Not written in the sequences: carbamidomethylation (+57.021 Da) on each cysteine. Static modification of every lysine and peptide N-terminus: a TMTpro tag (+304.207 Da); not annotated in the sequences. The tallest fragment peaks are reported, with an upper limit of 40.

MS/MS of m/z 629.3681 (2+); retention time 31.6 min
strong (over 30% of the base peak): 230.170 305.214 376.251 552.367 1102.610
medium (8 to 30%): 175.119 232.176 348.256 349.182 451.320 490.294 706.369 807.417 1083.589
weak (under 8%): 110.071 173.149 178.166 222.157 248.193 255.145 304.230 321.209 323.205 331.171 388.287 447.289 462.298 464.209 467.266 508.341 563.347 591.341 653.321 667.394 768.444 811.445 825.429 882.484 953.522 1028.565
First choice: AASGDTK
Confidence in the match: almost certain
Modified residues: only the fixed ones
Molecular formula: C41[13C]14H94N10[15N]4O18
Intensity explained: 41%
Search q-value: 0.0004
Protein match: Protein sprouty homolog 4 (Spry4, Q9WTP2)
Protein positions: 286-292
Species: Mus musculus
Stretches of unproven order: S3-G4
Fragment matches: whole tag at 305.21; y2 at 552.37; b1 at 376.25; b5 at 706.37; y1 at 451.32; a1 at 348.26; b6 at 807.42; y6 at 882.48; y3 at 667.39; b4 at 591.34; b2 at 447.29; a4 at 563.35; y5 at 811.45

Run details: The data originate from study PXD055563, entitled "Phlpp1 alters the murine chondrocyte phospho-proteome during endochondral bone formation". Sample species: Mus musculus. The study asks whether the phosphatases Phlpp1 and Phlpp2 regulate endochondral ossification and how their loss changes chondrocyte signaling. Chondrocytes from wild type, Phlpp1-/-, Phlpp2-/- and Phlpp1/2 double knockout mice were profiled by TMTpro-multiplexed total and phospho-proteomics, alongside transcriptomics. Conditions of this sample: material: chondrocytes; extract: total protein (unenriched); fraction: 01. Digestion protease: trypsin. Spectrometer: Orbitrap Fusion Lumos.